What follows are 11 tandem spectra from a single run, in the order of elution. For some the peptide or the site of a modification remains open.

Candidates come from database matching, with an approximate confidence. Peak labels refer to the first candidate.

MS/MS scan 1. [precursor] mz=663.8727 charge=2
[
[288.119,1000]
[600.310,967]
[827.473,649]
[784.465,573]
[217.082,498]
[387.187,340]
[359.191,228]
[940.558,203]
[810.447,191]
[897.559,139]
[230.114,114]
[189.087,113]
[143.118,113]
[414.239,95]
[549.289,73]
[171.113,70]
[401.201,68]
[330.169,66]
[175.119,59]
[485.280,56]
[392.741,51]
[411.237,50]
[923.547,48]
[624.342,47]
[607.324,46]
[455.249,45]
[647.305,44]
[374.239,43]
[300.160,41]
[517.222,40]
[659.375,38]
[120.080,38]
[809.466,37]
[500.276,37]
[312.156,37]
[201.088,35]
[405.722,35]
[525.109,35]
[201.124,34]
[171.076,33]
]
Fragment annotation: int(AV-CO) = 143.118, int(AV) = 171.113, a2 = 189.087, int(EA) = 201.088, b2 = 217.082, b3 = 288.119, a4 = 359.191, y4 = 374.239, b4 = 387.187, y8-NH3^2 = 405.722, y8^2 = 414.239, b5 = 500.276, int(PANK[Carbamyl]GL) = 624.342, y8-NH3 = 810.447, y8 = 827.473, y9 = 940.558
Proposed peptides:
  SEAVLPANK[Carbamyl]GLGK: high
Elemental formula: C57H99N17O19 | Order taken from the database: S1-E2, P6-K9, G10-K13

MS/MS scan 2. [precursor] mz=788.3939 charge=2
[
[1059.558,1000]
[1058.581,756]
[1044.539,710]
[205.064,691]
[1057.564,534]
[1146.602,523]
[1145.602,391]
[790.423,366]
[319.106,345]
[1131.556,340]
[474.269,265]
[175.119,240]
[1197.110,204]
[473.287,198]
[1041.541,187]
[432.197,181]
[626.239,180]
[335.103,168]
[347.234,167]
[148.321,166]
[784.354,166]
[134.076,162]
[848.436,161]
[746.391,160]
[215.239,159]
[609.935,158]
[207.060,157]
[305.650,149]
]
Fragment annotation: y1 = 175.119, b2 = 205.064, b3 = 319.106, b4 = 432.197, y4 = 473.287, y7 = 746.391, y10 = 1057.564
Proposed peptides:
  M[Oxidation]GNLSPLTGTN[Deamidated]GQIR: high
Elemental formula: C64H110N20O24S | From protein: Peroxidase (OLEA9_A024386, A0A8S0U4X4) | Protein positions: 334-348 | Species: Olea europaea | Order taken from the database: M1-G2, P6-T8, G9-N11, G12-I14

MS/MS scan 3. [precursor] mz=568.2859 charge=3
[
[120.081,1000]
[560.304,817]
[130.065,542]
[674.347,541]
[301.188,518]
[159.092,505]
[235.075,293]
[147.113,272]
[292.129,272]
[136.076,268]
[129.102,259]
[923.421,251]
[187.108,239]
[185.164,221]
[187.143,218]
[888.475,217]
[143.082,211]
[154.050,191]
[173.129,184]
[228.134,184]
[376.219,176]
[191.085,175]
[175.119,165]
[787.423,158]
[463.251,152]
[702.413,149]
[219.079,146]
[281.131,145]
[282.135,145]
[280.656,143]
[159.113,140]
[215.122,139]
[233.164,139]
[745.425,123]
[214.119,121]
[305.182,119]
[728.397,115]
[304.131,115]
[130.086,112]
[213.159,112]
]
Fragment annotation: y1-H2O = 129.102, y1-NH3 = 130.086, y1 = 147.113, imm(W) = 159.092, b2 = 228.134, y6^2 = 280.656, y3 = 305.182, y4 = 376.219, y5 = 463.251, y6 = 560.304, y7 = 674.347, y8 = 787.423, y9 = 888.475
Proposed peptides:
  LNN[Deamidated]GQTWTINPSAGTK: moderate
  LNNGQ[Deamidated]TWTINPSAGTK: very low

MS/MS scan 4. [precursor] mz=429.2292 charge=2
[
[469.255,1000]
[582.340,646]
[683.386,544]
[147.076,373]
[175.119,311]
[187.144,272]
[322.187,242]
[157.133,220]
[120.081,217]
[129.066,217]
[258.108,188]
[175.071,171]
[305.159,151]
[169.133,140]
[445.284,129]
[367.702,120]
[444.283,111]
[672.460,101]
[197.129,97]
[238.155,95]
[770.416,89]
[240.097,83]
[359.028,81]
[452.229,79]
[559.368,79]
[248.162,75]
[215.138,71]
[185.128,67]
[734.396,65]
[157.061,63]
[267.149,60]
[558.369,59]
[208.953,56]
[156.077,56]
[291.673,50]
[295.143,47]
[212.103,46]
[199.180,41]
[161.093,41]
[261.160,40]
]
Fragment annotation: imm(F) = 120.081, a2 = 147.076, b2-H2O = 157.061, b2 = 175.071, y1 = 175.119, int(TL-CO) = 187.144, int(TL-H2O) = 197.129, int(TL) = 215.138, b3-H2O = 258.108, int(LF) = 261.160, int(FF-CO) = 267.149, y4^2 = 291.673, int(FF) = 295.143, y2-NH3 = 305.159, y2 = 322.187, y3-NH3 = 452.229, y3 = 469.255, y4 = 582.340, y5 = 683.386, y6 = 770.416
Proposed peptides:
  SSTLFFR: very high
Elemental formula: C40H60N10O11 | From protein: Basic 7S globulin-like (OLEA9_A000462, A0A8S0VLB5) | Protein positions: 417-423 | Species: Olea europaea | Order taken from the database: none

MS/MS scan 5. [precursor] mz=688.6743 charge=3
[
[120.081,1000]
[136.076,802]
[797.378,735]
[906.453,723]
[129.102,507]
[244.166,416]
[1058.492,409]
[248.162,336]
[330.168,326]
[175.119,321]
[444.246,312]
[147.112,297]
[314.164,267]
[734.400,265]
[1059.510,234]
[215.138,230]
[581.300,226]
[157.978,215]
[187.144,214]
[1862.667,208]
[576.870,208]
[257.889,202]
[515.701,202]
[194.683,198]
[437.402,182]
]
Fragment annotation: imm(F) = 120.081, y1-H2O = 129.102, y1 = 147.112, int(LT-CO) = 187.144, int(LT) = 215.138, y2 = 248.162, int(LTD) = 330.168, b6 = 581.300, y7 = 734.400, b8 = 797.378, y9 = 906.453, b11 = 1058.492
Proposed peptides:
  THSAALTDFGGVGDGTTLNTK via the M+1 peak: high
Elemental formula: C87H139N25O33 | From protein: Probable polygalacturonase (OLEA9_A003839, A0A8S0SI19) | Protein positions: 76-96 | Species: Olea europaea | Order taken from the database: T1-L6, T7-D8, F9-G11, G13-D14, G15-N19

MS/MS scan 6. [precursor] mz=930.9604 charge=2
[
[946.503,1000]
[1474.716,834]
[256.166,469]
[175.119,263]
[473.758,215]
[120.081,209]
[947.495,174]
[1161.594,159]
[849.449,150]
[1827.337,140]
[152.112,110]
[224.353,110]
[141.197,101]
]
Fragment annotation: y1 = 175.119, b3 = 256.166, y8^2 = 473.758, y7 = 849.449, y8 = 946.503, y10 = 1161.594, y13 = 1474.716
Proposed peptides:
  AAIMPDTTNPPSYVLDR: high
Elemental formula: C81H129N21O27S | From protein: AB hydrolase-1 domain-containing protein (OLEA9_A059030, A0A8S0R9R4) | Protein positions: 107-123 | Species: Olea europaea | Order taken from the database: A1-I3, P5-T7, T8-N9, P11-D16

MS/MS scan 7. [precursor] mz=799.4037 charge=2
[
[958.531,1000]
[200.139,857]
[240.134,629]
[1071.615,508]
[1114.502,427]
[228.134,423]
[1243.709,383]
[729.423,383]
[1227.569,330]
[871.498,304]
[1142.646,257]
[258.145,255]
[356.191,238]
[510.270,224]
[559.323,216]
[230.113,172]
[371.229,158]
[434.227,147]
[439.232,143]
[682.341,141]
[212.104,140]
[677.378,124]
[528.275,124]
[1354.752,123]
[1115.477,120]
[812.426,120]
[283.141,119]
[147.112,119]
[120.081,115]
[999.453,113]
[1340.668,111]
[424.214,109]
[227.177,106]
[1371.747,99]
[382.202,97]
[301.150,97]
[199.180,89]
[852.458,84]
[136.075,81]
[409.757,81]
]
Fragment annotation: imm(F) = 120.081, y1 = 147.112, b3-H2O = 240.134, b3 = 258.145, b4 = 371.229, y4 = 434.227, y6 = 682.341, y9 = 999.453, y10 = 1114.502, y11 = 1227.569, y12 = 1340.668
Proposed peptides:
  GSILLDDTTTFTGEK: very high
Elemental formula: C69H112N16O27 | From protein: Peroxidase (OLEA9_A000398, A0A8S0QYF1) | Protein positions: 74-88 | Species: Olea europaea | Order taken from the database: G1-I3, D7-T9, T10-F11, T12-E14

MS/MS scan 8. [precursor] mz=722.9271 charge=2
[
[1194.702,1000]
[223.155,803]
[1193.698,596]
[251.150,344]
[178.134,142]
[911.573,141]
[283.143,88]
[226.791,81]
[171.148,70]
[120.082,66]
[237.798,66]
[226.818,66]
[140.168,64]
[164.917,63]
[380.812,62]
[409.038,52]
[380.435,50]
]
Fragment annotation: a2 = 223.155, b2 = 251.150, int(PNA) = 283.143, y9 = 911.573, y12 = 1193.698, y12 13C = 1194.702
Proposed peptides:
  HIPNAPSLAAALIR via the M+1 peak: low

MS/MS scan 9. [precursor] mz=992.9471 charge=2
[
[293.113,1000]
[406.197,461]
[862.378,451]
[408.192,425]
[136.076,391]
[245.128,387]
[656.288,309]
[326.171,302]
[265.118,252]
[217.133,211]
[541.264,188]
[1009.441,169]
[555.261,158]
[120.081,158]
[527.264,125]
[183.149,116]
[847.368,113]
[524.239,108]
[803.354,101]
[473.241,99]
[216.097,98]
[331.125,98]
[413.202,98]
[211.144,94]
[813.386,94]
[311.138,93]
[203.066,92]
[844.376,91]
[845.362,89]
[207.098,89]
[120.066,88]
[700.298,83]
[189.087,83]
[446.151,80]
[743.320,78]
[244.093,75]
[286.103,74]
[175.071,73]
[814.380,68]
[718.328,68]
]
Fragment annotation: y1 = 120.066, imm(F) = 120.081, imm(Y) = 136.076, int(DS-CO) = 175.071, int(PL-CO) = 183.149, y2-H2O = 189.087, int(DS) = 203.066, y2 = 207.098, int(PL) = 211.144, int(SQ) = 216.097, int(PF-CO) = 217.133, int(QD) = 244.093, int(PF) = 245.128, a2 = 265.118, b2 = 293.113, int(FY) = 311.138, int(PLD) = 326.171, int(DSQ) = 331.125, b3 = 406.197, int(YPF) = 408.192, int(PLDS) = 413.202, int(DSQD) = 446.151, int(FPLD) = 473.241, int(PLDSQ) = 541.264, int(PFYF) = 555.261, int(PLDSQD) = 656.288, b6 = 813.386, y8-H2O = 844.376, y8 = 862.378, y9 = 1009.441
Proposed peptides:
  YELYPFYFPLDSQDST: high
Elemental formula: C95H125N17O30 | Order taken from the database: Y1-E2, Y4-F6, P9-D14

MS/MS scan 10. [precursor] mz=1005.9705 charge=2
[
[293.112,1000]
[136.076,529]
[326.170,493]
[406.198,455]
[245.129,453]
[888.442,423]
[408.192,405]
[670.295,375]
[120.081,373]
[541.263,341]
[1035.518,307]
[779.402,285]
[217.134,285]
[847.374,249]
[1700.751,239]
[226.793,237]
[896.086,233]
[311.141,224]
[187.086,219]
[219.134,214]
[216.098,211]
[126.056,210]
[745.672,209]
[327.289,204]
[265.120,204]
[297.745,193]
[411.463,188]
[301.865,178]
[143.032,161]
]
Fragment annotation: imm(F) = 120.081, imm(Y) = 136.076, y2 = 219.134, a2 = 265.120, b2 = 293.112, int(PLD) = 326.170, b3 = 406.198, int(YPF) = 408.192, int(PLDSQ) = 541.263, y8 = 888.442, y9 = 1035.518
Proposed peptides:
  YELYPFYFPLDSQESL: high
Elemental formula: C98H131N17O29 | Order taken from the database: Y1-E2, Y4-Y7, P9-E14, S15-L16

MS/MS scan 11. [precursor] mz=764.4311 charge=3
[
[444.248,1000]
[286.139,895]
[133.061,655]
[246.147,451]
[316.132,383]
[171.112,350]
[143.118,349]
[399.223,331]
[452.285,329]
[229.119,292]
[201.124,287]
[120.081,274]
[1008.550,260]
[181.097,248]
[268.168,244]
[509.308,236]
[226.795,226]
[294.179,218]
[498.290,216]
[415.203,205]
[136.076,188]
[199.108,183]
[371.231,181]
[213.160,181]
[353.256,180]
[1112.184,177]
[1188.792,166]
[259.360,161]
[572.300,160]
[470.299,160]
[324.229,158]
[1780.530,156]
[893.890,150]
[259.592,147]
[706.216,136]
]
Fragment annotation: y1 = 133.061, a2 = 143.118, b2 = 171.112, int(PT-H2O) = 181.097, int(PT) = 199.108, int(VT) = 201.124, int(LV) = 213.160, y2-NH3 = 229.119, y2 = 246.147, b3 = 286.139, int(PAM[Oxidation]) = 316.132, int(PLL) = 324.229, a4 = 371.231, b4 = 399.223, int(PAM[Oxidation]V) = 415.203, y4 = 444.248, int(PLLQ) = 452.285, a5 = 470.299, b5 = 498.290, y5 = 572.300
Proposed peptides:
  GLDLVTINPAM[Oxidation]VVGPLLQPTLN: moderate

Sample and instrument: This one is from Olea europaea subsp. europaea. The study develops a workflow to analyse proteins and metabolites secreted by olive embryogenic cultures into their liquid conditioned medium, to explore factors affecting somatic embryogenesis competence. Secreted proteins were concentrated by lyophilization, precipitated, and identified by LC-MS/MS, while metabolites were profiled by NMR against fresh control medium. The sample: strain: cultivar Galega vulgar, embryogenic line; material: conditioned culture medium (secretome). Digested with trypsin. Acquisition was done on Orbitrap Exploris 240.